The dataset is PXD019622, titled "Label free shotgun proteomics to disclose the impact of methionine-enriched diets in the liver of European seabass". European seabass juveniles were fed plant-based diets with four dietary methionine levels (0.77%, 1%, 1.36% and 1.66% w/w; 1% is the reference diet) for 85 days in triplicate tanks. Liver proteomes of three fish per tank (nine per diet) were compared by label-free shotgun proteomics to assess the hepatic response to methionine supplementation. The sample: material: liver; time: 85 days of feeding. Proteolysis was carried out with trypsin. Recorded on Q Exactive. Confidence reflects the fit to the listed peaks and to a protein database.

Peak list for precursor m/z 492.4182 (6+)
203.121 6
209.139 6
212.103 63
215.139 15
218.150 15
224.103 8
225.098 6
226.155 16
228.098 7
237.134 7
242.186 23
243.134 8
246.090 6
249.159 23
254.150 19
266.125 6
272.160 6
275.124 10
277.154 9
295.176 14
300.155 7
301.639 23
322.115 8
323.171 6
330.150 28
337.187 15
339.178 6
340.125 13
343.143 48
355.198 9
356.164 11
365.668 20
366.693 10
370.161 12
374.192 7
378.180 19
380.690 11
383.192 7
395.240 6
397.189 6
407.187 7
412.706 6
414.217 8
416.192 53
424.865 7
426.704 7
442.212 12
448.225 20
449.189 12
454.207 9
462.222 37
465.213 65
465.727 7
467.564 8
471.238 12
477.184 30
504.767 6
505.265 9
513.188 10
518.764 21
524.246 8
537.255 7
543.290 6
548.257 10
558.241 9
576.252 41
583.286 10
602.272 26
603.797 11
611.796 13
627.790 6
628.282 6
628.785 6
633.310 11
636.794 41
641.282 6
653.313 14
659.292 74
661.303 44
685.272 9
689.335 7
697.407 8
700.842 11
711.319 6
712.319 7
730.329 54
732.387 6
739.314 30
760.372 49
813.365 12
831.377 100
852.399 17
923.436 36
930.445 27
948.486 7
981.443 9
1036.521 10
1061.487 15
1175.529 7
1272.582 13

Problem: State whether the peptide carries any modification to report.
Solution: Yes, as follows: carbamidomethylation on C25.

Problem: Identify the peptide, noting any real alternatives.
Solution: ALSDHHVYLEGTLLKPNMVTAGHSC[Carbamidomethyl]AK
Match probability: 99%
Not ruled out: none found

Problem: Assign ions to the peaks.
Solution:
209.14 → int HV-CO
212.10 → int PN
215.14 → int TL
218.15 → y2+
224.10 → y4-H2O++
225.10 → int HS
226.16 → int KP
237.13 → int HV
242.19 → int LK
243.13 → int LE
246.09 → int NM
249.16 → int YL-CO
254.15 → b3-H2O+
266.13 → int AGH
272.16 → b3+
275.12 → int HH
277.15 → int YL
300.16 → int LEG
301.64 → y5++
322.12 → int SDH-H2O
330.15 → y6++
340.13 → int SDH
343.14 → int PNM
365.67 → y7++
374.19 → int HHV
378.18 → y3+
380.69 → b7++
407.19 → y8-H2O++
416.19 → y8++
424.87 → y12+++
442.21 → int PNMV
462.22 → b8++
465.21 → y4+
465.73 → y9++
467.56 → y13+++
471.24 → int KPNM
477.18 → int SDHH
505.27 → int VYLE
518.76 → b9++
524.25 → b5+
537.26 → int HHVY
583.29 → b10++
602.27 → y5+
611.80 → b11++
627.79 → y12-H2O++
628.28 → y12-NH3++
628.79 → y12-NH3++ isotope
633.31 → a6+
636.79 → y12++
641.28 → y6-H2O+
653.31 → b12-H2O++
659.29 → y6+
661.30 → b6+
700.84 → y13++
712.32 → y7-H2O+
730.33 → y7+
760.37 → b7+
813.37 → y8-H2O+
831.38 → y8+
923.44 → b8+
930.45 → y9+
1036.52 → b9+
1061.49 → y10+
1175.53 → y11+
1272.58 → y12+

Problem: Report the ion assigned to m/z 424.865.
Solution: The peak at m/z 424.865 comes from y12+++, that is, the last 12 residues (PNMVTAGHSCAK), charge 3+.

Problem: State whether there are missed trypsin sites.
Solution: No.

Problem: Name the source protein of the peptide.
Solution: Fructose-bisphosphate aldolase (aldob, A0A8C4EGH7), residues 264 to 290.

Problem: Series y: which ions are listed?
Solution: y2, y3, y4, y5, y6, y7, y8, y9, y10, y11, y12 and y13.